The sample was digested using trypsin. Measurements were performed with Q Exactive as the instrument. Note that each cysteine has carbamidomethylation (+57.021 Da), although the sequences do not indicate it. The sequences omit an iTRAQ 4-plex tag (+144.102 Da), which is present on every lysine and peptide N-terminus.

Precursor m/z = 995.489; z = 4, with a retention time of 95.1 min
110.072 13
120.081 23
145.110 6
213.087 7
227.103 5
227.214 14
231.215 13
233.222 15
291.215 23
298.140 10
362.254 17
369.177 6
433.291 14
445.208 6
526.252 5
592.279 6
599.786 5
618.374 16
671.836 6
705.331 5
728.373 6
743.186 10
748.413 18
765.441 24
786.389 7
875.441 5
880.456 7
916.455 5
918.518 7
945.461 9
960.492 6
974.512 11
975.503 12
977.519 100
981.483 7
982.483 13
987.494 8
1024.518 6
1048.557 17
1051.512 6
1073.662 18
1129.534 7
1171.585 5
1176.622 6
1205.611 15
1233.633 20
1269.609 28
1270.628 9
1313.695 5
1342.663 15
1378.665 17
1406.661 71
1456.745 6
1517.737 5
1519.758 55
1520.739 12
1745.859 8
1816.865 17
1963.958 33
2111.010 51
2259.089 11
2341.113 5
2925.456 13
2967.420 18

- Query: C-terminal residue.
  Lysine, K.

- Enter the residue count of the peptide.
  It contains 33 residues.

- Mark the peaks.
  291.215  y1 +K
362.254  y2 +A
433.291  y3 +A
618.374  y5 +GQ
765.441  y6 +F
880.456  y7 +D
977.519  y8 +P
1048.557  y9 +A
1176.622  y11 +GA
1233.633  y12 +G
1051.512  b6
526.252  b6++
599.786  b7++ +F
1269.609  b8 +A
1406.661  b9 +H
1519.758  b10 +I
1745.859  b12 +PE
1816.865  b13 +A
1963.958  b14 +F
982.483  b14++
2111.010  b15 +F
1129.534  b16++ +F
748.413  y6-NH3
960.492  y8-NH3
1205.611  b8-CH4SO
1342.663  b9-CH4SO
2341.113  b17-H2O
1378.665  a9
213.087  int. PD
227.103  int. PE
298.140  int. PEA
445.208  int. PEAF
592.279  int. PEAFF
110.072  H immonium
120.081  F immonium
145.110  tag ion

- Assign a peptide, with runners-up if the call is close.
  M[+15.9949]KEENDFAHIPEAFFFTSSNVGGAAPDFGQAAK, 99%

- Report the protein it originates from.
  Aspartate-semialdehyde dehydrogenase (asd, A0A6G7AL31), residues 20 to 52; number of other genes with the same peptide: 1.

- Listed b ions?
  b6, b7, b8, b9, b10, b12, b13, b14, b15 and b16.

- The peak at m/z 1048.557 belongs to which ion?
  That's y9 at m/z 1048.557, in other words the last 9 residues (APDFGQAAK), charge 1+.

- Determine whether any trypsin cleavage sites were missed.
  The number of missed sites is 1: after K2.